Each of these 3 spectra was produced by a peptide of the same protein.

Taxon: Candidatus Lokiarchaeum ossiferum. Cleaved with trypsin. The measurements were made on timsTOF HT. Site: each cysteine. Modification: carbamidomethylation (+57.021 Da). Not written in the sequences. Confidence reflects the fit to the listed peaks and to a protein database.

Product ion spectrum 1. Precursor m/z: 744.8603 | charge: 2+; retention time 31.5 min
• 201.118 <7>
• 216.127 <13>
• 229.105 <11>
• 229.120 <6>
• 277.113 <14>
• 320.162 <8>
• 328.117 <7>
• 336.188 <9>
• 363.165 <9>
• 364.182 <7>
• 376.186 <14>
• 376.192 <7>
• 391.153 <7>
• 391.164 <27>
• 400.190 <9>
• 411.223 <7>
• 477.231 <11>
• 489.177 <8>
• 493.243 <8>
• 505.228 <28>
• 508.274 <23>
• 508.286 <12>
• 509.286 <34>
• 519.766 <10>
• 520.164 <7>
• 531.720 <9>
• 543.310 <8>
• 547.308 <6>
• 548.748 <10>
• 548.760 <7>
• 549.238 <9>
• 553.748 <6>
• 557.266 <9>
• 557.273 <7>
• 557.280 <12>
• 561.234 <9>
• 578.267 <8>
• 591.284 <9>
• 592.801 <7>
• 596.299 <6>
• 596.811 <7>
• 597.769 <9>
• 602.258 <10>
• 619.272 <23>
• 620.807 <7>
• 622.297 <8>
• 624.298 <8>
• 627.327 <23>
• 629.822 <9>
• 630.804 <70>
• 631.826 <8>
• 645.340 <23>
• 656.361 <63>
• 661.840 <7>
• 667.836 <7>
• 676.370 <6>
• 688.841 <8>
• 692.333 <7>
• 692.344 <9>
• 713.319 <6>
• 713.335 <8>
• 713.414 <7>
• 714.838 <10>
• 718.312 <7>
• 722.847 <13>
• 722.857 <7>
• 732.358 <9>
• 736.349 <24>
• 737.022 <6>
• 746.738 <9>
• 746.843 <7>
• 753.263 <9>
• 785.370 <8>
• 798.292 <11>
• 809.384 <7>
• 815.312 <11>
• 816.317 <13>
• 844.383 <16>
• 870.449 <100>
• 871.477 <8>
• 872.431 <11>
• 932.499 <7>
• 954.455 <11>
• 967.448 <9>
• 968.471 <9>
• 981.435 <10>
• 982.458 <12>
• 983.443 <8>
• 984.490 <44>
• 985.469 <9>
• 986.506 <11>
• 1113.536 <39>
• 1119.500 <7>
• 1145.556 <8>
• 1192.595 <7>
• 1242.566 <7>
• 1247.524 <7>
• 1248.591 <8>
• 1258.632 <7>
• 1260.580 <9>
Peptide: DIFENPQHPYTK
Estimated probability: 99%
Assigned peaks: 411.223 = y3; 508.274 = y4; 645.340 = y5; 870.449 = y7; 984.490 = y8; 1113.536 = y9; 557.273 = y9++; 1260.580 = y10; 630.804 = y10++; 229.120 = b2; 376.186 = b3; 505.228 = b4; 619.272 = b5; 844.383 = b7; 981.435 = b8; 627.327 = y5-H2O; 967.448 = y8-NH3; 548.760 = y9-NH3++; 1242.566 = y10-H2O; 622.297 = y10-NH3++; 602.258 = b5-NH3; 477.231 = a4; 736.349 = p-NH3++; 391.164 = int. FEN

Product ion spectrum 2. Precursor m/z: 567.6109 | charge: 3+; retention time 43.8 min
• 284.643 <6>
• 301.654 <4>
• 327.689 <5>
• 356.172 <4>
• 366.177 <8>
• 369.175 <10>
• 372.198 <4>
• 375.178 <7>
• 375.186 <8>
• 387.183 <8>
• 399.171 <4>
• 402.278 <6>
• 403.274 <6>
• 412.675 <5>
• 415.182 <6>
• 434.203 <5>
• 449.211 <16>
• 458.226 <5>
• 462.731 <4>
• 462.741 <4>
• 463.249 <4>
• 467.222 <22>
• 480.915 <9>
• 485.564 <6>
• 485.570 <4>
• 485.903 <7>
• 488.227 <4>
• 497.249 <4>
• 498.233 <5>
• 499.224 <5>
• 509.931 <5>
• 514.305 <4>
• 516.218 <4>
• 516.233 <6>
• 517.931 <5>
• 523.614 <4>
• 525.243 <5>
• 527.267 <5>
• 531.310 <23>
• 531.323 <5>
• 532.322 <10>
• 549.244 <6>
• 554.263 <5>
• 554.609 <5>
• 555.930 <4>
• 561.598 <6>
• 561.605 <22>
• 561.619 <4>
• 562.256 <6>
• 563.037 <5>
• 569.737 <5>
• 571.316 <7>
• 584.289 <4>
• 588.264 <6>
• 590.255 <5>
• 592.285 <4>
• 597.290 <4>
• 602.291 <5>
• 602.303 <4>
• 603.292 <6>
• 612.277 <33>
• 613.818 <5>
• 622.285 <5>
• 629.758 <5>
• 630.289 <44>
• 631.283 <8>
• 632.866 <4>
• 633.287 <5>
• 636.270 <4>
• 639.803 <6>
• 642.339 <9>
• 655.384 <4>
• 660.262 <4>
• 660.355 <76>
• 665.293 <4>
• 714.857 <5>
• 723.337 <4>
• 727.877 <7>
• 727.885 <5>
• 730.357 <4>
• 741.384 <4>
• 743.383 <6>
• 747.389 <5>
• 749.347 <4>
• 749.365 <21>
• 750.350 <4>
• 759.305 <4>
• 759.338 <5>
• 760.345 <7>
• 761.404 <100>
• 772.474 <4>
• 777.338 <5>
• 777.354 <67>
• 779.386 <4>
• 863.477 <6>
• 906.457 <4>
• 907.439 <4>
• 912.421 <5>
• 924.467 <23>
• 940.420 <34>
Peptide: DLHTYFYTEEGVVK
Estimated probability: 99%
Assigned peaks: 531.310 = y5; 660.355 = y6; 761.404 = y7; 924.467 = y8; 462.741 = y8++; 366.177 = b3; 467.222 = b4; 630.289 = b5; 777.354 = b6; 940.420 = b7; 642.339 = y6-H2O; 372.198 = y7-H2O++; 906.457 = y8-H2O; 907.439 = y8-NH3; 527.267 = y9-H2O++; 449.211 = b4-H2O; 612.277 = b5-H2O; 759.338 = b6-H2O; 602.291 = a5; 749.365 = a6; 912.421 = a7; 561.605 = p-H2O+++; 415.182 = int. EEGV; 549.244 = int. HTYF

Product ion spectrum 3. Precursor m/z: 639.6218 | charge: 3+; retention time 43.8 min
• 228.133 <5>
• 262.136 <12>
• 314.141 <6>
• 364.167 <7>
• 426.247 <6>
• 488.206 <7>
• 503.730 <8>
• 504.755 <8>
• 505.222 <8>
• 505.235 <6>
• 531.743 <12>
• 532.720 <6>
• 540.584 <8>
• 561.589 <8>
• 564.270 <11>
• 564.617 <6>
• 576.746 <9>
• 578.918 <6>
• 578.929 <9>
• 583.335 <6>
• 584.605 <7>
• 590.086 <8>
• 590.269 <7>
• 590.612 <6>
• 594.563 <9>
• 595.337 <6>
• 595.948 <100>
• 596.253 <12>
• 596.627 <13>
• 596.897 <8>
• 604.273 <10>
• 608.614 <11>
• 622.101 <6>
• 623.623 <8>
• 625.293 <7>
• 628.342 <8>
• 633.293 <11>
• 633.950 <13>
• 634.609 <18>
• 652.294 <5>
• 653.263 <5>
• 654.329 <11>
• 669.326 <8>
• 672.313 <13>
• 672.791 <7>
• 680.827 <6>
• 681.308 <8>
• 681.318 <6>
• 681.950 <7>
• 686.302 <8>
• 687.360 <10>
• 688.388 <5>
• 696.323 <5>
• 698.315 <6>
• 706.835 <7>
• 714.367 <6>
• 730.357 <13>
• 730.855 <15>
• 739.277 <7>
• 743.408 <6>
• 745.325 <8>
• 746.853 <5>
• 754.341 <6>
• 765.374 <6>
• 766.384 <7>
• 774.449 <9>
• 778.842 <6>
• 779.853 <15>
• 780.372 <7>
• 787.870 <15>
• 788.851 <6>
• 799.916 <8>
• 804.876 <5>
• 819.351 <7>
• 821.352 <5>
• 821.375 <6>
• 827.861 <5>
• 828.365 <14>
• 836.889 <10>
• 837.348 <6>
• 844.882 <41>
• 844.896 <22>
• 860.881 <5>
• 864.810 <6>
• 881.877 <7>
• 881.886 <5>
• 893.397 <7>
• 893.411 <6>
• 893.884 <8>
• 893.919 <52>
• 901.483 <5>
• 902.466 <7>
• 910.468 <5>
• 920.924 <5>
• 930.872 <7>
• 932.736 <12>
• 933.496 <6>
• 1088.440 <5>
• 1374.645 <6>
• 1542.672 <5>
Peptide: MPNDVQVACHLFNEDK
Estimated probability: 99%
Assigned peaks: 262.136 = y2; 505.222 = y4; 652.294 = y5; 765.374 = y6; 531.743 = y8++; 680.827 = y11++; 730.357 = y12++; 787.870 = y13++; 844.882 = y14++; 893.411 = y15++; 595.948 = y15+++; 576.746 = b10++; 633.293 = b11++; 706.835 = b12++; 828.365 = b14++; 488.206 = y4-NH3; 672.313 = y11-NH3++; 698.315 = b12-NH3++; 819.351 = b14-H2O++; 633.950 = p-NH3+++; 730.855 = y12++ 13C

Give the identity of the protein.
Vitamin B12 import ATP-binding protein BtuD (NEF87_000726, A0ABY6HLQ3).

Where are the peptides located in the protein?
DLHTYFYTEEGVVK (15-28), DIFENPQHPYTK (301-312), MPNDVQVACHLFNEDK (370-385).

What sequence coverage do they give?
42 of 404 amino acid residues (10%).